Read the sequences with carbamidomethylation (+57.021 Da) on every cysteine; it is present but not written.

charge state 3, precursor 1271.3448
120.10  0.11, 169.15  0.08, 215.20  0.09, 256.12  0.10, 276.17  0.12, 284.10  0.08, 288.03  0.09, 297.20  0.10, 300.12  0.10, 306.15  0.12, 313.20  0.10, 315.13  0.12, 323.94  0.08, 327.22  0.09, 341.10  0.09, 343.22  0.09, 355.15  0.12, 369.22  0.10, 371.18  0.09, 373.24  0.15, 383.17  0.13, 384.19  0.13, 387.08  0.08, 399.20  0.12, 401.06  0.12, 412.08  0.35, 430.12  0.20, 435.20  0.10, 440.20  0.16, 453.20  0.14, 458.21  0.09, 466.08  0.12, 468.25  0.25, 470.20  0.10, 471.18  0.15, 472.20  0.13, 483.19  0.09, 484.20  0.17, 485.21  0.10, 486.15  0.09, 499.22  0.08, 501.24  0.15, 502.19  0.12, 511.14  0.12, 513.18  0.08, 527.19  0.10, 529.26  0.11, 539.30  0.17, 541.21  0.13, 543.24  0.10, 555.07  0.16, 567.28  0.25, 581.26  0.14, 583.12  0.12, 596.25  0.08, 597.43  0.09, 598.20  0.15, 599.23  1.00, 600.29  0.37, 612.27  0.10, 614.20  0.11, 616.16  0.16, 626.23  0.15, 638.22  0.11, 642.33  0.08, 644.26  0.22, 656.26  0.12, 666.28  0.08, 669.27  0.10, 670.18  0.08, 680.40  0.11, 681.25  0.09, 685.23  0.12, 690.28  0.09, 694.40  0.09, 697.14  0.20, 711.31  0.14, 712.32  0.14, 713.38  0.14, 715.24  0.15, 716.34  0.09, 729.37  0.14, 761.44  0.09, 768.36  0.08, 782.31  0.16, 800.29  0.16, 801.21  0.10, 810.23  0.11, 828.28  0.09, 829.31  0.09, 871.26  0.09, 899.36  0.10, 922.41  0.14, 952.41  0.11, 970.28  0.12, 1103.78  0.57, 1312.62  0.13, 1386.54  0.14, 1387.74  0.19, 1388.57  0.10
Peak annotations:
| m/z | ion |
|---|---|
| 120.10 | immonium F |
| 276.17 | y(2) |
| 315.13 | a(4) |
| 387.08 | y(3)-H2O |
| 412.08 | b(5)-H2O |
| 430.12 | b(5) |
| 484.20 | y(4)-H2O |
| 501.24 | a(6) |
| 502.19 | y(4) |
| 511.14 | b(6)-H2O |
| 529.26 | b(6) |
| 581.26 | y(5)-H2O |
| 599.23 | y(5) |
| 600.29 | y(5) isotope |
| 626.23 | b(7)-H2O |
| 644.26 | b(7) |
| 694.40 | y(12)++ or y(6)-H2O |
| 712.32 | y(6) |
| 715.24 | b(8) |
| 828.28 | b(9) |
| 899.36 | b(10) |
| 922.41 | y(8) |
| 952.41 | b(11)-H2O |
| 1103.78 | y(20)++ |
| 1312.62 | y(24)++ |
| 1387.74 | y(12) |
| 1388.57 | y(12) isotope |
Interpretation: VDGASVDALAAAFGFTLPASVEATYPVLRPILPPEEK [0.99]
Formula: C176H275N41O53; Theoretical neutral mass: 3811.0084 Da; Error: +1.1 ppm; Explained intensity: 39%; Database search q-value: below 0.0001; Organism: Salmonella phage; Precursor neutral mass: 3811.013 Da

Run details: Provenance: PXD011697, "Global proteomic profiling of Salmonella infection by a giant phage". Origin (species): Salmonella phage SPN3US. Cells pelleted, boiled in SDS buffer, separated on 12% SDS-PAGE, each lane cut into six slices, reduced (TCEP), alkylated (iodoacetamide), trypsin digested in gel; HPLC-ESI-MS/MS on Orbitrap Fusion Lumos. Conditions of this sample: material: cells; medium: M9CA medium with glucose. Proteins were digested with trypsin. Data acquired on Orbitrap Fusion Lumos. Fragments were measured at unit resolution, so match them within 0.5 m/z.